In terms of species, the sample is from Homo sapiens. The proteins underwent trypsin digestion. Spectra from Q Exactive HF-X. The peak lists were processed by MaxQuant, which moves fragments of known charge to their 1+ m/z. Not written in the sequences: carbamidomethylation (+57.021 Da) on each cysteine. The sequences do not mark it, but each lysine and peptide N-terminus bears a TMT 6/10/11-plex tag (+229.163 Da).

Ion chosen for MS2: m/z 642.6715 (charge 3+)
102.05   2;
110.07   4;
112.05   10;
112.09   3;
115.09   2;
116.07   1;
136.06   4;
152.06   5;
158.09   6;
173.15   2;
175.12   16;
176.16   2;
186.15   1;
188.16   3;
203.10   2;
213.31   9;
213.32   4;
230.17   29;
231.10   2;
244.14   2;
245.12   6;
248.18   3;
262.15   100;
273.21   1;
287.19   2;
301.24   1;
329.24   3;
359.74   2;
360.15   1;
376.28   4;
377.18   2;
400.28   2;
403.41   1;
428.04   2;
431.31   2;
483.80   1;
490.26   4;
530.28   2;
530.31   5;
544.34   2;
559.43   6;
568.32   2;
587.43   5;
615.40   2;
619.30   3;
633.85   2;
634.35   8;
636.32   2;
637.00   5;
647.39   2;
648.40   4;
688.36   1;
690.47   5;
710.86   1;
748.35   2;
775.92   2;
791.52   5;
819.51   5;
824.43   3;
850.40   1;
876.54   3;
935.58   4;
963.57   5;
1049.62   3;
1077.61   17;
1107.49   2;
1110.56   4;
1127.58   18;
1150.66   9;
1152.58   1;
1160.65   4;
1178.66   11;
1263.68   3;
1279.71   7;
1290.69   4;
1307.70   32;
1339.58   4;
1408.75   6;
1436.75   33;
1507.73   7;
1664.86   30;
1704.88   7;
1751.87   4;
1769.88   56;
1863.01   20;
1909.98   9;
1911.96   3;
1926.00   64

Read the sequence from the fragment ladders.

Precursor (3+) at m/z 642.6715: neutral mass 1924.993 Da.

y ladder (C-terminus first), start = water + proton (19.018):
y1 175.12: +156.10 = R
y2 262.15: +87.03 = S
y3 377.18: +115.03 = D
y4 490.26: +113.08 = L/I
y5 619.30: +129.04 = E
y6 748.35: +129.05 = E
y 1107.49: +359.14 = unidentified residues
y 1339.58: +232.09 = maybe M + T; order not shown
Remainder from the last y ion to MH+: 586.42 = K(+229.16) with the terminal +229.16

b ladder, read from the N-terminal end, beginning with a proton (1.007):
b1 587.43: +586.42 = K(+229.16) with the terminal +229.16
b3 819.51: +232.08 = maybe M + T; order not shown
b4 876.54: +57.03 = G
b5 963.57: +87.03 = S
b6 1077.61: +114.04 = N
b7 1178.66: +101.05 = T
b8 1307.70: +129.04 = E
b9 1436.75: +129.05 = E
b11 1664.86: +228.11 = maybe D + L/I, or E + V, or M + P; order not shown
Remaining mass between the last b ion and MH+ - H2O: 243.13 = maybe R + S; order not shown

Sequence with mass gaps: K(232.08 Da)GSNTEELDSR. Mass does not tell L from I, so L stands for either.

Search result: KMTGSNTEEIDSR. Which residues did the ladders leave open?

MT accounts for the 232.08 gap (calc. 232.088).
Total: 1924.993 Da calculated, 1924.993 Da from the precursor.

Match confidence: very high
Fragment matches: 175.12 y1; 262.15 y2; 377.18 y3; 490.26 y4; 619.30 y5; 748.35 y6; 1107.49 y10; 1339.58 y12; 587.43 b1; 359.74 b2++; 819.51 b3; 876.54 b4; 963.57 b5; 1077.61 b6; 1178.66 b7; 1307.70 b8; 1436.75 b9; 1664.86 b11; 158.09 y1-NH3; 244.14 y2-H2O; 245.12 y2-NH3; 360.15 y3-NH3; 1160.65 b7-H2O; 1290.69 b8-NH3; 824.43 b11-NH3++; 559.43 a1; 690.47 a2; 791.52 a3; 935.58 a5; 1049.62 a6; 1150.66 a7; 1279.71 a8; 1408.75 a9; 1926.00 precursor; 203.10 int. TE-CO; 231.10 int. TE; 102.05 imm E; 112.09 imm R-NH3; 230.17 whole tag